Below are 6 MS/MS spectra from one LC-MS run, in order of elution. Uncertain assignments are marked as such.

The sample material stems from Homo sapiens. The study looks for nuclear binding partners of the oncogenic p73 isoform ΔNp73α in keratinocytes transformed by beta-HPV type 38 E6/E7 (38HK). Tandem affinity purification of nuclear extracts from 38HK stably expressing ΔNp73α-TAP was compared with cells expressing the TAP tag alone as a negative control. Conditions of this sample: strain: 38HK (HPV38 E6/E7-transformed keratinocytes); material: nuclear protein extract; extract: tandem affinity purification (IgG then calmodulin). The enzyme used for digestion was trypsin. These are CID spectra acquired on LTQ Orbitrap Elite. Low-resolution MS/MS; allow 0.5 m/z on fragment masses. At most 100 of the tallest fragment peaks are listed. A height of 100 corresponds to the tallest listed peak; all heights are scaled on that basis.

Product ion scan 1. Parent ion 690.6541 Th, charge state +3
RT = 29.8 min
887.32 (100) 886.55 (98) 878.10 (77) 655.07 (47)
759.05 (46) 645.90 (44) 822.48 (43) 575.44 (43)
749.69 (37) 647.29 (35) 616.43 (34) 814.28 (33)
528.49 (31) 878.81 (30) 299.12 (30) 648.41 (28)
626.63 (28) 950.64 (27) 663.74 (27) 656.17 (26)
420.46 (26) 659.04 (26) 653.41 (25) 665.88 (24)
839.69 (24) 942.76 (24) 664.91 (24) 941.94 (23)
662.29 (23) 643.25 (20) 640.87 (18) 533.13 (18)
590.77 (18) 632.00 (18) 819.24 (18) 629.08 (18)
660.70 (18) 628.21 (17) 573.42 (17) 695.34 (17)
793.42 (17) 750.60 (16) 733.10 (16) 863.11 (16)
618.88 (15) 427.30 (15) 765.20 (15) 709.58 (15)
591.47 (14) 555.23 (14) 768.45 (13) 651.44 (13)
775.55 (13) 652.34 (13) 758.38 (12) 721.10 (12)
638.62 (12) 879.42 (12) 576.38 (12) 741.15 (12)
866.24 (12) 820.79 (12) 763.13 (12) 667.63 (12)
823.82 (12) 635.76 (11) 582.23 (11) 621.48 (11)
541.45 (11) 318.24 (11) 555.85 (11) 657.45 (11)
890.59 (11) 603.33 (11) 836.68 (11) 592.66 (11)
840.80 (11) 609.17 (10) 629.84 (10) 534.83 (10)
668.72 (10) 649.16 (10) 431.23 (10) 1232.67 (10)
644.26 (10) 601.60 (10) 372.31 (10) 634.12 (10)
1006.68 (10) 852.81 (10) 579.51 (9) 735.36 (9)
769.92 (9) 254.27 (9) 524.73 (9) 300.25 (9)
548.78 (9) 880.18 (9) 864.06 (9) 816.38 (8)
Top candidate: (+57.02)-LQQQQRPEDAEDGAEGGGK [probable, 85%]
Mods: carbamidomethylation on the N-terminus
Chemical formula: C82H132N28O35
Backbone bonds with an ion: 9 of 18
Ion assignments:
- 299.12: b2
- 318.24: y4
- 420.46: b6(2+)
- 427.30: b3
- 575.44: y7
- 576.38: y7 13C
- 616.43: y13(2+)
- 626.63: b10(2+)
- 758.38: y15(2+)
- 822.48: y16(2+)
- 839.69: b6
- 840.80: b6 13C
- 886.55: y17(2+)
- 890.59: y10
- 950.64: y18(2+)

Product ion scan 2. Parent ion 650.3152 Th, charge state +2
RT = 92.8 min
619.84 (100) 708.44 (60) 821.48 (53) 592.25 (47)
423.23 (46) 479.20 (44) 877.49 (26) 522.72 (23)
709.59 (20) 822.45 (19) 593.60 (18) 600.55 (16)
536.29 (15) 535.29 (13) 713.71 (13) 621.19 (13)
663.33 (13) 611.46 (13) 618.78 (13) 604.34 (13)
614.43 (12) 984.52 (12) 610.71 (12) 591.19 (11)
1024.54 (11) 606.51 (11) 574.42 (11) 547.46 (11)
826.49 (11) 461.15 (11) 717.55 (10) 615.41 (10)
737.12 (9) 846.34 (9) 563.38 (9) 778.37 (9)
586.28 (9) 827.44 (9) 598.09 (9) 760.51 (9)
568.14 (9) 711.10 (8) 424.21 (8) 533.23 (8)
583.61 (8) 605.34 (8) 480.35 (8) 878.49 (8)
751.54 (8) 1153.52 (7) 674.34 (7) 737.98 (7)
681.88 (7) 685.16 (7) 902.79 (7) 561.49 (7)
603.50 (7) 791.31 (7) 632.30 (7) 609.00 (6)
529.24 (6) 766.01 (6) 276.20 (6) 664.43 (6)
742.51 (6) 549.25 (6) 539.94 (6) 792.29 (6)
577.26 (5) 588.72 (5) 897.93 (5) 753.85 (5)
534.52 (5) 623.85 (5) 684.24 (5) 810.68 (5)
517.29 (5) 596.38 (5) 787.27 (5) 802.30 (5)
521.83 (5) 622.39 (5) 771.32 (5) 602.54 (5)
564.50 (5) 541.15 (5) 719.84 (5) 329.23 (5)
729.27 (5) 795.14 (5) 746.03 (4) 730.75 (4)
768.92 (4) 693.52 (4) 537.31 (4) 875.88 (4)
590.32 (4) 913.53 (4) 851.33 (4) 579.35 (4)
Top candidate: (+43.01)-GTNYLADVFEK [probable, 90%]
Mods: carbamylation on the N-terminus
Chemical formula: C58H86N14O20
Backbone bonds with an ion: 9 of 10
Ion assignments:
- 276.20: y2
- 423.23: y3
- 424.21: y3 13C
- 461.15: b4-H2O
- 479.20: b4
- 480.35: b4 13C
- 592.25: b5
- 600.55: y10(2+)
- 663.33: b6
- 664.43: b6 13C
- 708.44: y6
- 709.59: y6 13C
- 778.37: b7
- 821.48: y7
- 822.45: y7 13C
- 877.49: b8
- 878.49: b8 13C
- 984.52: y8
- 1024.54: b9
- 1153.52: b10

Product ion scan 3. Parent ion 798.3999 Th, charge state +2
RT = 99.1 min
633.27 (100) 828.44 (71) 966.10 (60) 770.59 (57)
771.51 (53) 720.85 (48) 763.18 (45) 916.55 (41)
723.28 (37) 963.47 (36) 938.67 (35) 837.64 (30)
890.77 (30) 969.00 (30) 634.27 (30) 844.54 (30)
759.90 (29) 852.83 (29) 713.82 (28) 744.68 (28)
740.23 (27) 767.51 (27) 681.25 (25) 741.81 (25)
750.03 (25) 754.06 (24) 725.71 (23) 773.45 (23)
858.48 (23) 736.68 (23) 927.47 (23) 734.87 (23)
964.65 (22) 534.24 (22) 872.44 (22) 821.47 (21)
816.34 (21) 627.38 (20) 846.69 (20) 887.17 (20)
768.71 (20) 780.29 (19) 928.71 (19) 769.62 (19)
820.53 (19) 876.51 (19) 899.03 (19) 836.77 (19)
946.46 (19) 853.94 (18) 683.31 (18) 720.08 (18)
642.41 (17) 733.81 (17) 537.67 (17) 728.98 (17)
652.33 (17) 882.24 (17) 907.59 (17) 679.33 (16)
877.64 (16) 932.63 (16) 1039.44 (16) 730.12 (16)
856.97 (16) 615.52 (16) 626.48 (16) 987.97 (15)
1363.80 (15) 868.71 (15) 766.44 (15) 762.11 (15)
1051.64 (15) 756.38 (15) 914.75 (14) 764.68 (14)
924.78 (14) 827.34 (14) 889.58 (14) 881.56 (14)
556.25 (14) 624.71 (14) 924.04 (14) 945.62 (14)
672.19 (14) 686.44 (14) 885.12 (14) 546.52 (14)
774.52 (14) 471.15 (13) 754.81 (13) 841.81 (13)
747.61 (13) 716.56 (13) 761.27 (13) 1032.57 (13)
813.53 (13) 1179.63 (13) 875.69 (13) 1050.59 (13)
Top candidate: not identified

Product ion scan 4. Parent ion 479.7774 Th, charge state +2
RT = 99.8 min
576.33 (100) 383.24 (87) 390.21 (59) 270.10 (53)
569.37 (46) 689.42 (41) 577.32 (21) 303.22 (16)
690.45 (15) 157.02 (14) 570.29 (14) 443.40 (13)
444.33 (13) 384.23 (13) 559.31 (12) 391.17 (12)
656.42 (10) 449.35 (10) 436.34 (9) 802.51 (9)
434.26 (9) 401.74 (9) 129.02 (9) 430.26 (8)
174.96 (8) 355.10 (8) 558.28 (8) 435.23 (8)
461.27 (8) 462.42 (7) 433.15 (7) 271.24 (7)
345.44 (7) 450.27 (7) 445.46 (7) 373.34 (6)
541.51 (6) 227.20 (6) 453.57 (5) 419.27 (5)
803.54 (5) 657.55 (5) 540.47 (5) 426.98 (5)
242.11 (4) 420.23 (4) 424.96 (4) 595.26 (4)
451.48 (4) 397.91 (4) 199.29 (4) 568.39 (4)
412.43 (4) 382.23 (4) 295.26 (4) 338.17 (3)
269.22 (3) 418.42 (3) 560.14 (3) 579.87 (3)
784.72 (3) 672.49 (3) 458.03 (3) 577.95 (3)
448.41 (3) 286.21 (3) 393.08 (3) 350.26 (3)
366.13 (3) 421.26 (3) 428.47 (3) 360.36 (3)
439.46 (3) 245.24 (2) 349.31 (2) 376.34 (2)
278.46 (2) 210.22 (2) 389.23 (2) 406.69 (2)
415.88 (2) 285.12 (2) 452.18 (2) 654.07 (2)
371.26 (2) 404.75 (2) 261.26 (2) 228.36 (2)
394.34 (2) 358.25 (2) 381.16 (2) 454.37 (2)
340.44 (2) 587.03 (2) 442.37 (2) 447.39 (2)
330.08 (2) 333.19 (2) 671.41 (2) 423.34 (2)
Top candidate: (+43.01)-LLLWSQR [probable, 90%]
Mods: carbamylation on the N-terminus
Chemical formula: C44H71N13O11
Backbone bonds with an ion: 5 of 6
Ion assignments:
- 129.02: a1
- 157.02: b1
- 270.10: b2
- 286.21: y2-NH3
- 303.22: y2
- 383.24: b3
- 384.23: b3 13C
- 390.21: y3
- 391.17: y3 13C
- 401.74: y6(2+)
- 558.28: y4-H2O
- 559.31: y4-NH3
- 560.14: y4-NH3 13C
- 569.37: b4
- 570.29: b4 13C
- 576.33: y4
- 577.32: y4 13C
- 656.42: b5
- 657.55: b5 13C
- 671.41: y5-H2O
- 689.42: y5
- 690.45: y5 13C
- 802.51: y6
- 803.54: y6 13C

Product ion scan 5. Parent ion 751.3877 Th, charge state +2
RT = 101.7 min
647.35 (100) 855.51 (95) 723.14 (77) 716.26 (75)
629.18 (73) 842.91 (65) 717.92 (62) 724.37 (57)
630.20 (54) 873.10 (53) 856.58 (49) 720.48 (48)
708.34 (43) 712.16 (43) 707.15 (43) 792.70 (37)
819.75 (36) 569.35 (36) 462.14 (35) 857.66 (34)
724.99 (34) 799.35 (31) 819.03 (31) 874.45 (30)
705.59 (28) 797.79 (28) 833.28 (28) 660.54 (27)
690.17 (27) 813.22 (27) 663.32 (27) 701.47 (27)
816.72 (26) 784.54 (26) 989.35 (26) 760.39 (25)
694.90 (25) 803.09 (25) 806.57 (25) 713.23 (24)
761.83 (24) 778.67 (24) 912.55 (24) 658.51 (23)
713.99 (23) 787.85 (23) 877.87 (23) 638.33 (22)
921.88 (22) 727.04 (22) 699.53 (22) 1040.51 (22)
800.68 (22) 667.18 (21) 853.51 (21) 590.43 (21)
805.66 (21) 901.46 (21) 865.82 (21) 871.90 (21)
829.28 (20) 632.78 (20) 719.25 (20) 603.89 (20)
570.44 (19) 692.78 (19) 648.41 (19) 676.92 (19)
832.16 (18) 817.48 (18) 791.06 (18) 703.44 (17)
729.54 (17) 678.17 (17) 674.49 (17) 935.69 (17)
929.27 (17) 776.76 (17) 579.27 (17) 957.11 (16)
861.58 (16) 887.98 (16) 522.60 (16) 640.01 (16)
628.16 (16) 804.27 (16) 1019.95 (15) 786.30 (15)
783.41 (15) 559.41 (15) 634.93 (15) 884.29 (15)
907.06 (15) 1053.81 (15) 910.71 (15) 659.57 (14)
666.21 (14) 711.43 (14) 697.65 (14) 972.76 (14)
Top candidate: (+43.01)-AWTQVLLGQAEDK [likely, 65%]
Ion assignments:
- 462.14: y4
- 629.18: b5
- 647.35: y6
- 648.41: y6 13C
- 760.39: y7
- 855.51: b7
- 856.58: b7 13C
- 912.55: b8
- 1040.51: b9

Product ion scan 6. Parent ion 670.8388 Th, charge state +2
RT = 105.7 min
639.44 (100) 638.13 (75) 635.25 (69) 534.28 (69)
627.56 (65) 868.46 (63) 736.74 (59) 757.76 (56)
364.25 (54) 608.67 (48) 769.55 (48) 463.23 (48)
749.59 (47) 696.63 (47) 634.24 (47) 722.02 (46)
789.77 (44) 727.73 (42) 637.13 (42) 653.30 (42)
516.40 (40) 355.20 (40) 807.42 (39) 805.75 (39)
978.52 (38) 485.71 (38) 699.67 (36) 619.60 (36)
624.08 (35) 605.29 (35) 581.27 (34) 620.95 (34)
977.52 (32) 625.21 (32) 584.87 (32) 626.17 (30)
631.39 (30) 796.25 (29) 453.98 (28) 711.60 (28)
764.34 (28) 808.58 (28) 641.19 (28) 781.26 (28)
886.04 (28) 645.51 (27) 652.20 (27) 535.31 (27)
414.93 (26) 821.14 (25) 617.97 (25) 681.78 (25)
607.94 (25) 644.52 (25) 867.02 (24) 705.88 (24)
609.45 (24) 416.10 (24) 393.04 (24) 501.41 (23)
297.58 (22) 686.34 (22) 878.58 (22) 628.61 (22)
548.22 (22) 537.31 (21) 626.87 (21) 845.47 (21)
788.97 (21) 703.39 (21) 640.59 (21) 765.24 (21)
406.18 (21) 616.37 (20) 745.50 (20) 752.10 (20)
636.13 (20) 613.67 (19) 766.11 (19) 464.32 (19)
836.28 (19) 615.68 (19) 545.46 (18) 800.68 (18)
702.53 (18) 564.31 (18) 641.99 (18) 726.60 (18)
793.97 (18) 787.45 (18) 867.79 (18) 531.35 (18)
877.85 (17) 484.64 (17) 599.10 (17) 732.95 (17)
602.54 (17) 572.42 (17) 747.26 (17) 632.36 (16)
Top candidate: (+43.01)-LVMSYVAAVC(+57.02)GK [unlikely, 35%]
Ion assignments:
- 364.25: y3
- 463.23: y4
- 464.32: y4 13C
- 534.28: y5
- 535.31: y5 13C
- 605.29: y6
- 807.42: b7
- 977.52: b9